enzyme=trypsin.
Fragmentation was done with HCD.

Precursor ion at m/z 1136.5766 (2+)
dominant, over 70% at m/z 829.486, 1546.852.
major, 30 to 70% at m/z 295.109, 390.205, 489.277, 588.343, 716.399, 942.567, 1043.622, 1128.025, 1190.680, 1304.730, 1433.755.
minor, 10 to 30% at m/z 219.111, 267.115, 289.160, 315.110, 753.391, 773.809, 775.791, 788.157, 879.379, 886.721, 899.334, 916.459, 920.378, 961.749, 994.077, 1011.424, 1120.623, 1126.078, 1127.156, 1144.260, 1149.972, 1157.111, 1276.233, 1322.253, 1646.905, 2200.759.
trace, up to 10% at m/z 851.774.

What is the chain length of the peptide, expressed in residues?
19 residues long.

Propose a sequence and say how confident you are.
1) YMMNSVLENFTILQVVTNR - 0.99

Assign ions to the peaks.
a2 (267.115); y2 (289.160); b2 (295.109); y3 (390.205); y4 (489.277); y5 (588.343); y6 (716.399); y7 (829.486); y8 (942.567); y9 (1043.622); y10 (1190.680); y11 (1304.730); y12 (1433.755); y13 (1546.852)